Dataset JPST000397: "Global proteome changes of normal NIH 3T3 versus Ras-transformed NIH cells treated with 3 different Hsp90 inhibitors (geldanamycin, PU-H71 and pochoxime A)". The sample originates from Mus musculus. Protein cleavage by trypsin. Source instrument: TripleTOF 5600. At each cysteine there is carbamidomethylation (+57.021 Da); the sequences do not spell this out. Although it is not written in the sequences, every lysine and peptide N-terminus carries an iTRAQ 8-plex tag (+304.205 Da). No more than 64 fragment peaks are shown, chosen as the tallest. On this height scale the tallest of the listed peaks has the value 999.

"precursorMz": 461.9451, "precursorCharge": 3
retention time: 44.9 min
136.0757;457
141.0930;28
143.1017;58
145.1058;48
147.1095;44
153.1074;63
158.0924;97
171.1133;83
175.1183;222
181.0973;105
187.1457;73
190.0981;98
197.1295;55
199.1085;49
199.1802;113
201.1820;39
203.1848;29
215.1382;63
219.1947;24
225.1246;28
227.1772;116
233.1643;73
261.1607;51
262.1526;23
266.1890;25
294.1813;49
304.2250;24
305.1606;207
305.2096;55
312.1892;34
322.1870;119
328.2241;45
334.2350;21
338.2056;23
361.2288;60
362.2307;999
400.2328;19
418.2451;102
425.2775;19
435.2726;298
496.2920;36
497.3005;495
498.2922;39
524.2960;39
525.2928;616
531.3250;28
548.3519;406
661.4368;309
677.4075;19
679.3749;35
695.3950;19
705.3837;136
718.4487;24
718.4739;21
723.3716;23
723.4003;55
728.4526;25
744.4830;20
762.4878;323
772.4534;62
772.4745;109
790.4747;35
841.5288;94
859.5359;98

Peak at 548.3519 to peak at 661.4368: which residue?
Difference 113.0849, in line with leucine or isoleucine (L/I) (residue mass 113.0841).

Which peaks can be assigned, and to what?
175.1183 (y1), 322.1870 (y2), 435.2726 (y3), 548.3519 (y4), 661.4368 (y5), 762.4878 (y6), 859.5359 (y7), 362.2307 (b1), 525.2928 (b2), 723.4003 (b4), 158.0924 (y1-NH3), 305.1606 (y2-NH3), 418.2451 (y3-NH3), 531.3250 (y4-NH3), 744.4830 (y6-H2O), 841.5288 (y7-H2O), 705.3837 (b4-H2O), 334.2350 (a1), 497.3005 (a2), 171.1133 (internal-PT-CO), 181.0973 (internal-PT-H2O), 197.1295 (internal-TL-H2O), 199.1085 (internal-PT), 215.1382 (internal-TL), 233.1643 (internal-LF-CO), 261.1607 (internal-LF), 294.1813 (internal-PTL-H2O), 312.1892 (internal-PTL), 328.2241 (internal-TLL), 425.2775 (internal-PTLL), 136.0757 (imm Y), 305.2096 (tag ion)

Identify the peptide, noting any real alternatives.
#1 GYPTLLLFR	99%

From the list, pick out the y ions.
y1, y2, y3, y4, y5, y6 and y7.

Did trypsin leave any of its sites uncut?
No site was missed.

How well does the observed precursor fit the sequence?
m/z calculated: 461.9482. Resulting error: -6.8 ppm.